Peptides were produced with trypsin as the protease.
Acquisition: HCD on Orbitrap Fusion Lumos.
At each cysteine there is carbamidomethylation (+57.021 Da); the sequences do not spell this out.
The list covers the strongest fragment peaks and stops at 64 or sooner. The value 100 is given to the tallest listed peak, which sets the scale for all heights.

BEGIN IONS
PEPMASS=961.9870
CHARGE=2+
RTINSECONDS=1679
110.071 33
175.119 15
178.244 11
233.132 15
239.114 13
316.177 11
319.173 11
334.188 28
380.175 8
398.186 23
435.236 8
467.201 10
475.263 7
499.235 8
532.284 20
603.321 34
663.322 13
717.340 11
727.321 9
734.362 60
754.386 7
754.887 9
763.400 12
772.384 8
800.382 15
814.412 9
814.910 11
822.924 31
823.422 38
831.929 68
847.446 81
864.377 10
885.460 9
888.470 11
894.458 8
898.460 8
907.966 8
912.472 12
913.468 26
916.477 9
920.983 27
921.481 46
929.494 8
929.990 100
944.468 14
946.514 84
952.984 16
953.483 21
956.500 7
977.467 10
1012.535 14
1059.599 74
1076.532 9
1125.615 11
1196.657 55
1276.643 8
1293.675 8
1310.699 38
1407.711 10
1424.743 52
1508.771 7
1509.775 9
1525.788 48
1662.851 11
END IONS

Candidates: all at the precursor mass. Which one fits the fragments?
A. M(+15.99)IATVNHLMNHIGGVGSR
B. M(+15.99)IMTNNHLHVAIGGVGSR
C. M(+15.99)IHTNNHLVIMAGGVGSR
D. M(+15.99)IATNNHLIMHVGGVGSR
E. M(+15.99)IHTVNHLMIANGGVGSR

Option: C; peptide: M(+15.99)IHTNNHLVIMAGGVGSR. Matched b and y ions per candidate: 7 for A, 7 for B, 23 for C, 9 for D and 12 for E.

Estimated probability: 0.99
Peak assignments:
m/z 175.119: y(1)
m/z 319.173: y(3)
m/z 475.263: y(5)
m/z 532.284: y(6)
m/z 603.321: y(7)
m/z 734.362: y(8)
m/z 847.446: y(9)
m/z 946.514: y(10)
m/z 1059.599: y(11)
m/z 1196.657: y(12)
m/z 1310.699: y(13)
m/z 1424.743: y(14)
m/z 1525.788: y(15)
m/z 763.400: y(15)²⁺
m/z 1662.851: y(16)
m/z 831.929: y(16)²⁺
m/z 888.470: y(17)²⁺
m/z 398.186: b(3)
m/z 499.235: b(4)
m/z 727.321: b(6)
m/z 864.377: b(7)
m/z 977.467: b(8)
m/z 1076.532: b(9)
m/z 717.340: y(8)-NH3
m/z 929.494: y(10)-NH3
m/z 1293.675: y(13)-NH3
m/z 1407.711: y(14)-NH3
m/z 1508.771: y(15)-NH3
m/z 754.887: y(15)-NH3²⁺
m/z 822.924: y(16)-H2O²⁺
m/z 823.422: y(16)-NH3²⁺
m/z 334.188: b(3)-CH4SO
m/z 380.175: b(3)-H2O
m/z 435.236: b(4)-CH4SO
m/z 663.322: b(6)-CH4SO
m/z 800.382: b(7)-CH4SO
m/z 913.468: b(8)-CH4SO
m/z 1012.535: b(9)-CH4SO
m/z 1125.615: b(10)-CH4SO
m/z 233.132: a(2)
m/z 929.990: parent-CH4SO²⁺
m/z 952.984: parent-H2O²⁺
m/z 953.483: parent-NH3²⁺
m/z 239.114: HT internal
m/z 467.201: HTNN internal
m/z 110.071: immonium H
m/z 1509.775: y(15)-NH3 M+1